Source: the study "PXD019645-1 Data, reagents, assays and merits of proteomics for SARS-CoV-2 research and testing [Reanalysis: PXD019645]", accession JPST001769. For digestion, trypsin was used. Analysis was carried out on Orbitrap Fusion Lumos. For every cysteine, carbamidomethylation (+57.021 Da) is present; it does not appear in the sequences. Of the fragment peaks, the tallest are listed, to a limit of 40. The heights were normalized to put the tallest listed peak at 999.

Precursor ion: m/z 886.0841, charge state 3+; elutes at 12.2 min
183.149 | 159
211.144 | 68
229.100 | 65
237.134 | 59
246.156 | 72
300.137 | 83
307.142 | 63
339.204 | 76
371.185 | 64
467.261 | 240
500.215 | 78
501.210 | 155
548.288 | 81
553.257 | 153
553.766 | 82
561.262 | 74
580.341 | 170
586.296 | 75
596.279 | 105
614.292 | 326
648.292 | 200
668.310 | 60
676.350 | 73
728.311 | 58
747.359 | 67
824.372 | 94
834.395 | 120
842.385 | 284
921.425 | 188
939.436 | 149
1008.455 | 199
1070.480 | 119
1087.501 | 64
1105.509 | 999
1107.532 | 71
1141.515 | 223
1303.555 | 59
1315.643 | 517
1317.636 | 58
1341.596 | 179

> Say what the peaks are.
y2+ +AR at 246.156; y5+ +GEE at 561.262; y6+ +S at 648.292; y7+ +V at 747.359; y8+ +S at 834.395; y9+ +S at 921.425; y10+ +S at 1008.455; y11+ +P at 1105.509; y11++ at 553.257; y13+ +PL at 1315.643; b4+ at 501.210; b5+ +L at 614.292; b7+ +PM at 842.385; b8+ +P at 939.436; b9+ +M at 1070.480; b10+ +A at 1141.515; b12+ +AE at 1341.596; y11-H2O+ at 1087.501; b5-H2O+ at 596.279; b7-H2O+ at 824.372; a5+ at 586.296; int LP-CO at 183.149; int LP at 211.144; int PM at 229.100; int PMA at 300.137; int PMAAE at 500.215

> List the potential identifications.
{"EAYHLPMPMAAEPLPSSSVSGEEAR": "99%"}